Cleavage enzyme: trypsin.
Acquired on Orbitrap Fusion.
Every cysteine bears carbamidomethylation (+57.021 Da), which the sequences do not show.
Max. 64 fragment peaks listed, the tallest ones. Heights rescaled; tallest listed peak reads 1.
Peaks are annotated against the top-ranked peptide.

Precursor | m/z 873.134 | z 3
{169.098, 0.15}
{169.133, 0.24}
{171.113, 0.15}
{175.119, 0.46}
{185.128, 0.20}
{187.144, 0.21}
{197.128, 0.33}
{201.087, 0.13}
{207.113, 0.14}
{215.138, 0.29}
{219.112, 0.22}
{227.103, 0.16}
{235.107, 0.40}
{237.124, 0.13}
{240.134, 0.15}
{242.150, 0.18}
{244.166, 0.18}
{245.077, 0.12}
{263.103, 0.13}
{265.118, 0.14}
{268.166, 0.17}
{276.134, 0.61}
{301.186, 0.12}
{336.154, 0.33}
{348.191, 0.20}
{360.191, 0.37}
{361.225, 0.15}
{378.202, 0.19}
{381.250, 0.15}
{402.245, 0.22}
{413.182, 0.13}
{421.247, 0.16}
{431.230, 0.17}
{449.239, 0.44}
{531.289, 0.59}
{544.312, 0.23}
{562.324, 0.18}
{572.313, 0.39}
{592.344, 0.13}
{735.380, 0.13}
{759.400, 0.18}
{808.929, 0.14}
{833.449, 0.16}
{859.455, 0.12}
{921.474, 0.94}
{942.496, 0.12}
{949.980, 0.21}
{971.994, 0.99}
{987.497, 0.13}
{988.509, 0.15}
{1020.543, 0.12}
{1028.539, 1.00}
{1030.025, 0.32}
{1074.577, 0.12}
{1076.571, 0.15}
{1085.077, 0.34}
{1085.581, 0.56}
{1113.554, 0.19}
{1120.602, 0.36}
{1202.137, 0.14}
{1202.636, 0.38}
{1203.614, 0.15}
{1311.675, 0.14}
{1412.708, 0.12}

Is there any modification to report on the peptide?
Nope.

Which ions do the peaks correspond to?
1028.54: y18^2; 971.99: y17^2; 921.47: y16^2; 531.29: y5; 1085.58: y19^2 iso1; 175.12: y1; 449.24: b4; 235.11: int YA; 572.31: y10^2; 1202.64: y21^2 iso1; 360.19: b3-18; 1120.60: y20^2; 1085.08: y19^2; 336.15: int TYA; 197.13: b2-18; 215.14: b2; 544.31: b5-18; 402.25: y4; 187.14: a2; 185.13: int AL; 348.19: int YAL; 378.20: b3; 759.40: y7; 562.32: b5; 431.23: b4-18; 227.10: int PE; 421.25: a4; 1076.57: y19-17^2; 171.11: int AV; 265.12: int TY; 207.11: int YA-28; 1202.14: y21^2; 237.12: int TY-28; 987.50: y9; 245.08: int DE

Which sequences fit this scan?
LTYALLTPEMLLDRVELDEGAVR, 99%

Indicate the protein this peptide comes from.
PpiC domain-containing protein (SPO2145, Q5LRI3, Ruegeria pomeroyi), residues 229 to 251.